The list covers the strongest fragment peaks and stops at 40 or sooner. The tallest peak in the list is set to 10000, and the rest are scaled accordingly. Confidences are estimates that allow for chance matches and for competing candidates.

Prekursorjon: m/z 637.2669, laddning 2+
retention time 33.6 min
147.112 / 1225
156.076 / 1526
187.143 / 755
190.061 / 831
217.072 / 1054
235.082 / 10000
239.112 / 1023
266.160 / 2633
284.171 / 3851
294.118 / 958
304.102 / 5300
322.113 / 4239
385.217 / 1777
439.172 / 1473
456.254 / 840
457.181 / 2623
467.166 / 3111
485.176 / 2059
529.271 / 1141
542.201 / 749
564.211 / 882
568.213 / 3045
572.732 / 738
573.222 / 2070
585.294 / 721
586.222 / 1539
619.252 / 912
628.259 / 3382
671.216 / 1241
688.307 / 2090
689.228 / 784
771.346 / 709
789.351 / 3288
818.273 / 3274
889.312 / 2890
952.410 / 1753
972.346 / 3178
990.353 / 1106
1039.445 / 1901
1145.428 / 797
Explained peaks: [(147.112, "y1 +K"), (284.171, "y2 +H"), (385.217, "y3 +T"), (456.254, "y4 +A"), (585.294, "y5 +E"), (688.307, "y6 +C"), (789.351, "y7 +T"), (952.410, "y8 +Y"), (1039.445, "y9 +S"), (235.082, "b2 +HN[-17.0265]"), (322.113, "b3 +S"), (485.176, "b4 +Y"), (586.222, "b5 +T"), (689.228, "b6 +C"), (818.273, "b7 +E"), (889.312, "b8 +A"), (990.353, "b9 +T"), (564.211, "b10^2 +H"), (266.160, "y2-H2O"), (771.346, "y7-H2O"), (217.072, "b2-H2O"), (304.102, "b3-H2O"), (467.166, "b4-H2O"), (568.213, "b5-H2O"), (671.216, "b6-H2O"), (972.346, "b9-H2O"), (294.118, "a3"), (457.181, "a4"), (628.259, "precursor-H2O^2"), (239.112, "internal TH")]
Peptide: HN[-17.0265]SYTCEATHK
Match probability: 75%

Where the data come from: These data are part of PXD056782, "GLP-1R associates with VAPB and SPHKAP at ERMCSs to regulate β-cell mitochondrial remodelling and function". This one is from Rattus norvegicus. Conditions of this sample: material: beta cell line (insulinoma cells); extract: anti-FLAG co-immunoprecipitate, on-bead tryptic digest. Digestion protease: trypsin. Fragmentation was carried out by HCD, with Q Exactive as the instrument.